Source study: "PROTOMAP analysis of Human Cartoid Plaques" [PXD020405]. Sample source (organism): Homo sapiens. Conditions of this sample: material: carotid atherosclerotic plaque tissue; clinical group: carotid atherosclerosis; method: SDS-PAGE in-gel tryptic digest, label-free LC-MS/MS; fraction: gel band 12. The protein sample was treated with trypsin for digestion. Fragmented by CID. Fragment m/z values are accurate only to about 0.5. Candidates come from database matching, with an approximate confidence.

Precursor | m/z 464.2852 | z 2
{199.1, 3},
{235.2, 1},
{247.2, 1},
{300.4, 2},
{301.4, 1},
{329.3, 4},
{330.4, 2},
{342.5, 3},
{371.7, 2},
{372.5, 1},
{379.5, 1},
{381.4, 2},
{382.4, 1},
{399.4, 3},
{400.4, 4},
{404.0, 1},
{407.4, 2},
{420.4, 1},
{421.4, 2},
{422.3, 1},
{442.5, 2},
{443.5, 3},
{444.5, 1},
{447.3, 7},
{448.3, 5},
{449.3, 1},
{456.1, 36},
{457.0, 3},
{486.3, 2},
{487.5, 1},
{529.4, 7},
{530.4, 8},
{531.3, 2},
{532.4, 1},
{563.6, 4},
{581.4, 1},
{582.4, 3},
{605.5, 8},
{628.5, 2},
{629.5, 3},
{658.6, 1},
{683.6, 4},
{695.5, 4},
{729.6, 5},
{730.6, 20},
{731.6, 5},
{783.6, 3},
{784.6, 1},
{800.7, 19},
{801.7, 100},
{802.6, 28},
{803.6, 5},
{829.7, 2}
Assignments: nothing assigned
Best hit: no peptide assigned